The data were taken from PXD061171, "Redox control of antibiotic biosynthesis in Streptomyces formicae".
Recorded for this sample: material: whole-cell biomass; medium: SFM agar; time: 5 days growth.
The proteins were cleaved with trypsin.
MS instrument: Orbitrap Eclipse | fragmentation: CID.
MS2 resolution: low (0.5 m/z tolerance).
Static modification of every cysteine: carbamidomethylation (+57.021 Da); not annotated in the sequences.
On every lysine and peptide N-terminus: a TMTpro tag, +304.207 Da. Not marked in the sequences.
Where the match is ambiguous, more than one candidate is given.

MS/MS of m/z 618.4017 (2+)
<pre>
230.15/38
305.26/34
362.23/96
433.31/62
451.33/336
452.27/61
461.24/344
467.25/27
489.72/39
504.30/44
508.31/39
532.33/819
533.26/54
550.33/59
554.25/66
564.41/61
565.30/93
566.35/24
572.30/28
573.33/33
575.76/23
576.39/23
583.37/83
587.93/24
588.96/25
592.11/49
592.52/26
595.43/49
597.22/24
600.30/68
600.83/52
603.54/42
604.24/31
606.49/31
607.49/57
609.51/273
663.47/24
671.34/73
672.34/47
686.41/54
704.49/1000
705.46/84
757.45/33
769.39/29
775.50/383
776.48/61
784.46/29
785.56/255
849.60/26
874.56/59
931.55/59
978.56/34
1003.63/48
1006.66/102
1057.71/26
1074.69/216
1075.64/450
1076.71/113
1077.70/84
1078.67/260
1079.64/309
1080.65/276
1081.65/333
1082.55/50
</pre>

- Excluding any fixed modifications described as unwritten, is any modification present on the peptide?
  No, none.

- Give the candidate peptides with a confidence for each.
  GVAPGVK (very strong, 99%)

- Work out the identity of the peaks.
  362.23 b(1) | 451.33 y(1) | 452.27 y(1) iso1 | 461.24 b(2) | 504.30 a(3) | 532.33 b(3) | 533.26 b(3) iso1 | 550.33 y(2) | 607.49 y(3) | 609.51 precursor-H2O++ | 686.41 b(5) | 704.49 y(4) | 705.46 y(4) iso1 | 775.50 y(5) | 776.48 y(5) iso1 | 785.56 b(6) | 874.56 y(6)

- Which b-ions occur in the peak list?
  b1, b2, b3, b5 and b6.

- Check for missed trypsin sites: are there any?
  None present.

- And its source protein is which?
  Secreted subtilisin-like protease (KY5_1732, A0A291Q4P7), residues 253 to 259 (not unique: other genes encoding it, 2).